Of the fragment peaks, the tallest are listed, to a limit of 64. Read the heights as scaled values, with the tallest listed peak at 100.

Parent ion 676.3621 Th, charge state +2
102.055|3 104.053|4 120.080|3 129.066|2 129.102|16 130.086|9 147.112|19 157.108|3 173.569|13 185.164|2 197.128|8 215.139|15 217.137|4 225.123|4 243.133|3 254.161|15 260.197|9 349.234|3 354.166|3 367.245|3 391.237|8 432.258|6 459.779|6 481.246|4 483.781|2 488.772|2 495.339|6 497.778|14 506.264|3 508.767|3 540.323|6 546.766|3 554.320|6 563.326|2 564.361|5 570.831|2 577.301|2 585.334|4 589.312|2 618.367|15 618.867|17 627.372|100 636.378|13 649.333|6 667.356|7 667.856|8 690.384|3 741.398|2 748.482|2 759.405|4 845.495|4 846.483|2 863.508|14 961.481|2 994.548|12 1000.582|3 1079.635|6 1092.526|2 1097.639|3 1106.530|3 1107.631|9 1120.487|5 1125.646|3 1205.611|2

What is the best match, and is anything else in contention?
RPLKS[Phospho]LADMIK
Chance of being right: 99%

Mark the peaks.
104.053 [imm(M)]; 129.102 [y1-18]; 130.086 [y1-17]; 147.112 [y1]; 254.161 [b2]; 260.197 [y2]; 349.234 [b3-18]; 367.245 [b3]; 391.237 [y3]; 432.258 [b8-98^2]; 481.246 [b8^2]; 495.339 [b4]; 497.778 [b9-98^2]; 506.264 [y4]; 546.766 [b9^2]; 554.320 [b10-98^2]; 564.361 [b5-98]; 577.301 [y5]; 627.372 [parent-98^2]; 667.356 [parent-18^2]; 667.856 [parent-18^2 13C]; 690.384 [y6]; 748.482 [b7-98]; 759.405 [y7-98]; 863.508 [b8-98]; 961.481 [b8]; 994.548 [b9-98]; 1000.582 [y9-98]; 1092.526 [b9]; 1097.639 [y10-98]; 1107.631 [b10-98]; 1205.611 [b10]

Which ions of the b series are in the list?
b2, b3, b4, b8, b9 and b10.

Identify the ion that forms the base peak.
The signal at m/z 627.372 corresponds to parent-98^2, namely the whole peptide after loss of phosphoric acid.

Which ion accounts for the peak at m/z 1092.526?
mz=1092.526; ion=b9; description=the first 9 residues (RPLKSLADM), charge 1+

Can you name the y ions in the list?
y1, y2, y3, y4, y5 and y6.